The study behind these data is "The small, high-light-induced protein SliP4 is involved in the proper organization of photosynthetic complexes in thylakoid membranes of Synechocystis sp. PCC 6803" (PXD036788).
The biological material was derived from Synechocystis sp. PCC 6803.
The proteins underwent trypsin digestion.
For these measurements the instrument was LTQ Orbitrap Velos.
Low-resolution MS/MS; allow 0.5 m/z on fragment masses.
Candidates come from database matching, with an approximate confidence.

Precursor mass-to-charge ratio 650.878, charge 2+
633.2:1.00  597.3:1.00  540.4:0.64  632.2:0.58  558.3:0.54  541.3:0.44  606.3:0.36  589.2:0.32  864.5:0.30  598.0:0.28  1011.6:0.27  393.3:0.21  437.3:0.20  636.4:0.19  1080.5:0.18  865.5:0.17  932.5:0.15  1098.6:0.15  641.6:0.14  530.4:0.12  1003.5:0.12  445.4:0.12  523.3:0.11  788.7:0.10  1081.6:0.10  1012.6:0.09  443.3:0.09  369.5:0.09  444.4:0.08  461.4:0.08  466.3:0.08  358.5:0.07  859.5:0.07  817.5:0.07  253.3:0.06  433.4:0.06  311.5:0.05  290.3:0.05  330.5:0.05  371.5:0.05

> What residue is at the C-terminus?
Alanine, A.

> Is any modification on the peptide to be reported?
No.

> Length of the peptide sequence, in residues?
A total of 13 residues.

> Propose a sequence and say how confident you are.
ALLADGLPIFSLA, 99%

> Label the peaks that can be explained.
  290.3 y3
  437.3 y4
  817.5 y8
  932.5 y9
  1003.5 y10
  864.5 b9
  1011.6 b10
  1098.6 b11
  466.3 b5-H2O
  523.3 b6-H2O
  636.4 b7-H2O
  865.5 b9+i
  1012.6 b10+i

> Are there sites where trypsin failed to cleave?
No.

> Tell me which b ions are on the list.
b9, b10 and b11.

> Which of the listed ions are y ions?
y3, y4, y8, y9 and y10.